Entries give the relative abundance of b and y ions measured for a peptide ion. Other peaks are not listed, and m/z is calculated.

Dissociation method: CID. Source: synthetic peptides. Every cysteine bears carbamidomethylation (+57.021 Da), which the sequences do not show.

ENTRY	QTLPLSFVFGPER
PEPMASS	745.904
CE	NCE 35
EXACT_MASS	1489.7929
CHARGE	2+
(230.114, 7) <b2>; (304.162, 1) <y2>; (343.198, 10) <b3>; (401.214, 9) <y3>; (426.224, 1) <y7++>; (440.250, 1) <b4>
(458.236, 53) <y4>; (526.282, 1) <y9++>; (553.334, 3) <b5>; (574.809, 59) <y10++>; (605.304, 50) <y5>; (631.351, 29) <y11++>
(640.366, 4) <b6>; (681.874, 2) <y12++>; (704.373, 29) <y6>; (787.435, 3) <b7>; (851.441, 28) <y7>; (886.503, 6) <b8>
(938.473, 33) <y8>; (1033.572, 8) <b9>; (1051.557, 4) <y9>; (1090.593, 2) <b10>; (1148.610, 100) <y10>; (1187.646, 1) <b11>
(1261.694, 10) <y11>; (1316.688, 2) <b12>; (1362.742, 1) <y12>

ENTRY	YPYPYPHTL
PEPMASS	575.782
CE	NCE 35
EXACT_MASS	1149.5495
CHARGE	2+
(233.150, 35) <y2>; (234.134, 3) <y4++>; (261.123, 39) <b2>; (315.666, 4) <y5++>; (364.192, 7) <y6++>; (370.208, 4) <y3>
(424.187, 49) <b3>; (445.724, 78) <y7++>; (459.711, 21) <b7++>; (467.261, 24) <y4>; (494.250, 30) <y8++>; (510.235, 53) <b8++>
(521.239, 3) <b4>; (630.325, 8) <y5>; (684.303, 18) <b5>; (727.377, 100) <y6>; (781.356, 4) <b6>; (890.441, 37) <y7>
(918.414, 23) <b7>; (987.493, 3) <y8>; (1019.462, 2) <b8>

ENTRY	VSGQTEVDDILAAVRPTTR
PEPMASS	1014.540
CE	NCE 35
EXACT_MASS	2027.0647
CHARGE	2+
(372.188, 2) <b4>; (377.214, 1) <y3>; (473.235, 2) <b5>; (474.267, 35) <y4>; (549.343, 88) <y10++>; (602.278, 7) <b6>
(606.857, 80) <y11++>; (630.368, 9) <y5>; (664.370, 5) <y12++>; (701.346, 6) <b7>; (713.904, 30) <y13++>; (729.437, 5) <y6>
(778.426, 4) <y14++>; (800.474, 10) <y7>; (816.373, 11) <b8>; (826.436, 3) <b16++>; (828.949, 13) <y15++>; (871.511, 11) <y8>
(892.979, 2) <y16++>; (921.489, 33) <y17++>; (927.484, 6) <b18++>; (931.400, 29) <b9>; (965.005, 10) <y18++>; (984.595, 12) <y9>
(1044.484, 4) <b10>; (1097.679, 100) <y10>; (1157.568, 2) <b11>; (1212.706, 43) <y11>; (1228.606, 2) <b12>; (1299.643, 4) <b13>
(1327.733, 2) <y12>; (1398.711, 2) <b14>; (1426.801, 3) <y13>; (1554.812, 19) <b15>; (1555.844, 20) <y14>; (1651.865, 1) <b16>
(1656.891, 2) <y15>; (1752.913, 1) <b17>; (1784.950, 1) <y16>; (1853.960, 6) <b18>

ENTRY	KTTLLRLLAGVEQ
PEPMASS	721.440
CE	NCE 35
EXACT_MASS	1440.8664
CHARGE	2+
(230.150, 1) <b2>; (276.119, 3) <y2>; (331.198, 1) <b3>; (357.237, 4) <b6++>; (375.187, 1) <y3>; (413.779, 1) <b7++>
(432.209, 3) <y4>; (443.261, 1) <y8++>; (444.282, 1) <b4>; (470.321, 3) <b8++>; (499.803, 1) <y9++>; (503.246, 7) <y5>
(505.840, 7) <b9++>; (534.350, 3) <b10++>; (556.345, 2) <y10++>; (557.366, 4) <b5>; (583.885, 44) <b11++>; (616.330, 5) <y6>
(648.406, 100) <b12++>; (657.393, 8) <y12++>; (729.414, 1) <y7>; (826.551, 8) <b7>; (885.515, 7) <y8>; (939.635, 34) <b8>
(998.599, 6) <y9>; (1010.672, 36) <b9>; (1067.693, 8) <b10>; (1111.683, 4) <y10>; (1166.762, 25) <b11>; (1212.731, 7) <y11>
(1295.805, 16) <b12>; (1313.779, 10) <y12>

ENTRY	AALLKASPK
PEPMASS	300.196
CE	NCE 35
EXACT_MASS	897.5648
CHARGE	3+
(122.586, 1) <y2++>; (143.081, 10) <b2>; (147.113, 1) <y1>; (166.102, 1) <y3++>; (201.621, 1) <y4++>; (244.166, 1) <y2>
(249.176, 1) <b5++>; (256.166, 6) <b3>; (265.668, 1) <y5++>; (322.211, 8) <y6++>; (328.211, 2) <b7++>; (331.198, 1) <y3>
(369.250, 1) <b4>; (378.753, 100) <y7++>; (402.235, 1) <y4>; (414.271, 18) <y8++>; (497.345, 1) <b5>; (530.330, 1) <y5>
(643.414, 1) <y6>; (655.414, 1) <b7>

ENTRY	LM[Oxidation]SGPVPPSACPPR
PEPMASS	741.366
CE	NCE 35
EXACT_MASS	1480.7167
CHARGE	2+
(261.127, 1) <b2>; (272.172, 1) <y2>; (348.159, 1) <b3>; (369.224, 3) <y3>; (405.180, 1) <b4>; (441.219, 2) <y8++>
(502.233, 1) <b5>; (529.255, 3) <y4>; (539.279, 1) <y10++>; (600.292, 2) <y5>; (601.301, 31) <b6>; (611.306, 5) <y12++>
(684.824, 1) <y13++>; (687.324, 2) <y6>; (698.354, 1) <b7>; (784.377, 2) <y7>; (795.407, 1) <b8>; (881.430, 100) <y8>
(882.439, 38) <b9>; (953.476, 2) <b10>; (980.498, 1) <y9>; (1077.551, 4) <y10>; (1113.507, 4) <b11>; (1134.572, 2) <y11>
(1210.559, 1) <b12>; (1221.604, 5) <y12>; (1307.612, 1) <b13>; (1368.640, 1) <y13>

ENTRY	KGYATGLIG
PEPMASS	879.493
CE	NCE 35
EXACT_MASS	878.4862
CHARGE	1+
(302.207, 1) <y3>; (349.187, 2) <b3>; (359.229, 1) <y4>; (420.224, 6) <b4>; (460.277, 1) <y5>; (521.272, 6) <b5>
(531.314, 1) <y6>; (578.293, 4) <b6>; (691.377, 51) <b7>; (694.377, 1) <y7>; (751.398, 2) <y8>; (804.461, 100) <b8>

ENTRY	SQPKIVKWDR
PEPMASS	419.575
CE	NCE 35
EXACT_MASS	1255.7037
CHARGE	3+
(145.577, 1) <y2++>; (175.119, 7) <y1>; (216.098, 14) <b2>; (221.126, 1) <b4++>; (238.616, 1) <y3++>; (290.146, 2) <y2>
(302.664, 2) <y4++>; (327.203, 1) <b6++>; (391.250, 8) <b7++>; (441.246, 1) <b4>; (476.225, 8) <y3>; (521.314, 100) <y8++>
(541.803, 16) <b9++>; (554.330, 1) <b5>; (585.343, 1) <y9++>; (604.320, 2) <y4>; (653.398, 1) <b6>; (703.389, 1) <y5>
(781.493, 1) <b7>; (816.473, 3) <y6>; (944.568, 1) <y7>

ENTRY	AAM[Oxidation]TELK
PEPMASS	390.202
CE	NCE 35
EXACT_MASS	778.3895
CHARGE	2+
(143.081, 31) <b2>; (147.113, 9) <y1>; (260.197, 31) <y2>; (290.117, 8) <b3>; (319.165, 47) <y5++>; (354.683, 28) <y6++>
(391.165, 1) <b4>; (490.287, 43) <y4>; (520.207, 17) <b5>; (633.291, 7) <b6>; (637.323, 100) <y5>; (708.360, 8) <y6>

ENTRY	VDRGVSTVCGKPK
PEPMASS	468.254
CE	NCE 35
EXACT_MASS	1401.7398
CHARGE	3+
(147.113, 1) <y1>; (186.106, 1) <b3++>; (186.634, 1) <y3++>; (215.103, 2) <b2>; (215.145, 2) <y4++>; (244.166, 6) <y2>
(264.150, 1) <b5++>; (295.160, 17) <y5++>; (344.694, 16) <y6++>; (358.190, 4) <b7++>; (371.204, 2) <b3>; (372.261, 3) <y3>
(395.218, 7) <y7++>; (407.725, 5) <b8++>; (428.225, 4) <b4>; (429.282, 31) <y4>; (438.734, 8) <y8++>; (488.268, 2) <y9++>
(516.251, 1) <b10++>; (516.779, 1) <y10++>; (527.294, 9) <b5>; (580.298, 5) <b11++>; (589.313, 100) <y5>; (614.326, 8) <b6>
(628.824, 4) <b12++>; (652.343, 3) <y12++>; (688.381, 10) <y6>; (715.373, 35) <b7>; (789.429, 2) <y7>; (814.442, 14) <b8>
(876.461, 2) <y8>; (974.472, 2) <b9>; (975.529, 1) <y9>; (1031.494, 1) <b10>; (1032.551, 1) <y10>; (1159.589, 1) <b11>